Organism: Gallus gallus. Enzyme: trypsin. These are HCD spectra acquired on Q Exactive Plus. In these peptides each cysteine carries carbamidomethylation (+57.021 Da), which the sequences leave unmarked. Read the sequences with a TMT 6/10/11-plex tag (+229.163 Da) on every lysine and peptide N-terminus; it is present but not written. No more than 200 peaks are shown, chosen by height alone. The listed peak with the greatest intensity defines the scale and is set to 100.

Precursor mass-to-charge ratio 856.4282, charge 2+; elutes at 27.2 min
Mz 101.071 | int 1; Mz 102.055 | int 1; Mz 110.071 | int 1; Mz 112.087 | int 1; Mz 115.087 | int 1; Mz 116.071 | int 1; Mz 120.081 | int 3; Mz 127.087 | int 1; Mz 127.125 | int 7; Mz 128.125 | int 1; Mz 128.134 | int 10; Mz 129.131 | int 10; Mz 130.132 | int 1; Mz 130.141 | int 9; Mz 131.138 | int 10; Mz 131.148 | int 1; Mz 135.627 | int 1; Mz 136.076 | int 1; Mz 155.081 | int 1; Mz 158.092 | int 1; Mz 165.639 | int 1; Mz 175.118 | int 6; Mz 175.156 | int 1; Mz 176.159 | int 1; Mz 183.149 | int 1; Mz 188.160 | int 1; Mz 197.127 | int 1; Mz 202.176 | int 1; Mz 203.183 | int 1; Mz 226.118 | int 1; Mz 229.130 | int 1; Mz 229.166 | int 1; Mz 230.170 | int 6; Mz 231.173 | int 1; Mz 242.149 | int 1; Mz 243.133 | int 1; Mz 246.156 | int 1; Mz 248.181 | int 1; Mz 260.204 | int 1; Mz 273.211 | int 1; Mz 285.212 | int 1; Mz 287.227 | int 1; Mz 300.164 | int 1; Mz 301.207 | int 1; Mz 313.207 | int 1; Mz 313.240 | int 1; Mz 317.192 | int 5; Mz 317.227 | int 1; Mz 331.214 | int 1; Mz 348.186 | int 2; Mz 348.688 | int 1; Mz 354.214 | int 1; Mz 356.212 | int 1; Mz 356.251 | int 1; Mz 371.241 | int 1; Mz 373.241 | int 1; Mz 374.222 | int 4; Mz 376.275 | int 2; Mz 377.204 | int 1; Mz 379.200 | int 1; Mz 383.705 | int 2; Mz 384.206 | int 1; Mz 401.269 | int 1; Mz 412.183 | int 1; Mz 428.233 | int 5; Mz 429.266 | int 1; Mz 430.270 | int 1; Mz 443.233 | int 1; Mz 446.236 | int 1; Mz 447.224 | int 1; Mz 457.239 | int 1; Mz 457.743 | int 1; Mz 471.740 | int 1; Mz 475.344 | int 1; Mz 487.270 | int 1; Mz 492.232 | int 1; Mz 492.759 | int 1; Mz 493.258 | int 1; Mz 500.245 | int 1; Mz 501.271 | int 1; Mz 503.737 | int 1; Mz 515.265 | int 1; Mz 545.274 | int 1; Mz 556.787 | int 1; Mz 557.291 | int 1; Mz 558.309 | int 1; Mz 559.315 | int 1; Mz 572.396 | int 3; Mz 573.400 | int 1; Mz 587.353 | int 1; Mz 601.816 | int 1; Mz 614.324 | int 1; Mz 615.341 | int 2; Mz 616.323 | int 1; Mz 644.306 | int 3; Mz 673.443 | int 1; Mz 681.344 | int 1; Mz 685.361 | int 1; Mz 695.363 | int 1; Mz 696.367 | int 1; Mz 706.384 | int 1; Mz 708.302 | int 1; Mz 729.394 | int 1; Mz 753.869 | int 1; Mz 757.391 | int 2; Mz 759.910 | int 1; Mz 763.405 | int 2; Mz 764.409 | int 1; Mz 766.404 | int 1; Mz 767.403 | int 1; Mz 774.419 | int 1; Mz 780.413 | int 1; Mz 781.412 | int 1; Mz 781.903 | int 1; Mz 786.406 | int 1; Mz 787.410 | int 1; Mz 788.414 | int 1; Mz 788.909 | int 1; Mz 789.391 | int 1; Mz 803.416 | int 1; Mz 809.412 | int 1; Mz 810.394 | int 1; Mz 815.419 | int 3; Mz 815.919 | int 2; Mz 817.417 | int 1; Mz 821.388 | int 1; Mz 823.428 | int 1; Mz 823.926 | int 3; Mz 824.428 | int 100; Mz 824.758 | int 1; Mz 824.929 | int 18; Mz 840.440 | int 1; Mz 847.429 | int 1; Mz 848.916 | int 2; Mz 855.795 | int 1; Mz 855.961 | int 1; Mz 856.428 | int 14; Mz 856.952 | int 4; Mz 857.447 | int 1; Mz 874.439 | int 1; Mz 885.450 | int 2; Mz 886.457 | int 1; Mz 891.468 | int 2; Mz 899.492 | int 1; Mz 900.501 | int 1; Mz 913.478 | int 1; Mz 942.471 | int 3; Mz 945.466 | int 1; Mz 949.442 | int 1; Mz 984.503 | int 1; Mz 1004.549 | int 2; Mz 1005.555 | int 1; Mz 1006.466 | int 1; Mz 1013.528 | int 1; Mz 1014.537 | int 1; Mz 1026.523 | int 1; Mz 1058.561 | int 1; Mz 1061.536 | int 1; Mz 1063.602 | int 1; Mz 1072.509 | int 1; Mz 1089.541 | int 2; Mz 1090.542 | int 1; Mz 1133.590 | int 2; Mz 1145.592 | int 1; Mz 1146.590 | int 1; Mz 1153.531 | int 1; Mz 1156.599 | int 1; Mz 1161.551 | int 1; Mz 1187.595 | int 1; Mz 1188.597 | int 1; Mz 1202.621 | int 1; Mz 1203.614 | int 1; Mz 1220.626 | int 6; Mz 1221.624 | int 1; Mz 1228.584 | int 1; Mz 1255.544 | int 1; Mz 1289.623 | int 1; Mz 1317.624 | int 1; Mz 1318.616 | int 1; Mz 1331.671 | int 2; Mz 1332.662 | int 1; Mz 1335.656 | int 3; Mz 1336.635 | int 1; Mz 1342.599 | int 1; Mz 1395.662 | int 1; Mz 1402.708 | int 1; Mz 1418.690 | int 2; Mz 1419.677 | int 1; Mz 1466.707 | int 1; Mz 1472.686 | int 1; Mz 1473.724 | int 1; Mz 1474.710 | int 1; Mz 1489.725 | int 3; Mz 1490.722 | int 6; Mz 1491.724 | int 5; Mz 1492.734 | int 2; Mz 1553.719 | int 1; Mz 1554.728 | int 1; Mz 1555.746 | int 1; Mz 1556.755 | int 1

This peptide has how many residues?
It contains 13 residues.

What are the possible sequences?
M(+15.99)DSELQGFLEAAR [almost certain, 99%]

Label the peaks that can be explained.
824.43  precursor-CH4SO++
824.93  precursor-CH4SO++ isotope
856.43  precursor++
128.13  reporter
131.14  reporter
129.13  reporter
130.14  reporter
127.13  reporter
230.17  whole tag
175.12  y1+
1220.63  y11+
428.23  b2-CH4SO+
317.19  y3+
1335.66  y12+
644.31  b4-CH4SO+
120.08  Imm-F
942.47  b7-CH4SO+
1089.54  b8-CH4SO+
1004.55  y9+
885.45  b6-CH4SO+
757.39  b5-CH4SO+
763.41  y7+
1133.59  y10+
1331.67  b10-CH4SO+
891.47  y8+
1202.62  y11-H2O+
1006.47  b7+
158.09  y1-NH3+
1402.71  b11-CH4SO+
1221.62  y11+ isotope
300.16  y3-NH3+
446.24  y4+
229.13  y2-NH3+
708.30  b4+
515.27  b3-CH4SO+
1153.53  b8+
492.23  b2+
847.43  precursor-H2O++
706.38  y6+
377.20  b1+
821.39  b5+
101.07  Imm-Q
246.16  y2+
112.09  Imm-R-NH3
601.82  y11-H2O++
130.13  reporter
764.41  y7+ isotope
231.17  whole tag isotope
1395.66  b10+
949.44  b6+
1318.62  y12-NH3+
128.13  reporter
1005.56  y9+ isotope
874.44  y8-NH3+
1090.54  b8-CH4SO+ isotope
1317.62  y12-H2O+
102.06  Imm-E
131.15  reporter
886.46  b6-CH4SO+ isotope
1466.71  b11+
Another precursor seems to contribute: EGAAHAFAQYNLDQFTPVK (3+), giving y1+ 376.28, y2+ 475.34, b3+ 487.27, b4+ 558.31, y3+ 572.40, y4+ 673.44, b5+ 695.36, b6+ 766.40, b8+ 984.50, y7+ 1063.60